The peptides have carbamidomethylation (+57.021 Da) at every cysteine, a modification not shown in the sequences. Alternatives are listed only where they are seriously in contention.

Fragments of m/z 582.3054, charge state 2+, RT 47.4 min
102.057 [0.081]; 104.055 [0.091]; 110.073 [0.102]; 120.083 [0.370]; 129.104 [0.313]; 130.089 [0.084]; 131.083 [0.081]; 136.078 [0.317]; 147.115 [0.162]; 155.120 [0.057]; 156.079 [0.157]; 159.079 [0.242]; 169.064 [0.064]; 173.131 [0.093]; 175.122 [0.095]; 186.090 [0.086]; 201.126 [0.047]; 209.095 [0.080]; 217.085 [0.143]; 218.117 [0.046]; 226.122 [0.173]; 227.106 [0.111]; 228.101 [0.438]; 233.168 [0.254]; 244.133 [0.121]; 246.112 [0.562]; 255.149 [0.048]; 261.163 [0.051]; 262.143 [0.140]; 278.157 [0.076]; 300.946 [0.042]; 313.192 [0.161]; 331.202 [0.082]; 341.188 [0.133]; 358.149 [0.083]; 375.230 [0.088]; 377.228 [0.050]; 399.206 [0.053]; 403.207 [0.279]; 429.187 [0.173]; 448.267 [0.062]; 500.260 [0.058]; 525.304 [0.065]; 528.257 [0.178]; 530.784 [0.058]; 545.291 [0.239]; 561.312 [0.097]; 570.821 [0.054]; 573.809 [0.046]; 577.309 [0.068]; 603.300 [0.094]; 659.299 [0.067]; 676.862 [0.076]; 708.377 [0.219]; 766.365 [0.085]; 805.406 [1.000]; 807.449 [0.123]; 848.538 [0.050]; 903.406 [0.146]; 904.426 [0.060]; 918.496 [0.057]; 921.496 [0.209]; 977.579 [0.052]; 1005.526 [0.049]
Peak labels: 147.115 [y1], 278.157 [y2], 377.228 [y3], 448.267 [y4], 577.309 [y5], 805.406 [y7], 403.207 [y7^2], 918.496 [y8], 1005.526 [y9], 159.079 [b2], 246.112 [b3], 129.104 [y1-18], 130.089 [y1-17], 228.101 [b3-18], 341.188 [b4-18], 131.083 [a2], 218.117 [a3], 358.149 [internal-PME], 429.187 [internal-PMEA], 528.257 [internal-PMEAV], 659.299 [internal-PMEAVM], 102.057 [imm. E], 104.055 [imm. M]
Top candidate: TGSLPMEAVMK
Confidence: very high
PTMs: none; Formula: C49H86N12O16S2; Backbone bonds with an ion: 8 of 10; Protein: Probable butyrate kinase (buk, A0A2X0QIZ3); Protein positions: 226-236; Organism: Brochothrix thermosphacta; Neutral mass: 1162.596 Da; Stretches of unproven order: T1-G2, P5-M6

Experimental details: Conditions of this sample: material: bacterial cells; medium: meat simulation medium; time: exponential growth phase. The enzyme used for digestion was trypsin. Instrument = Q Exactive HF-X; fragmentation = HCD.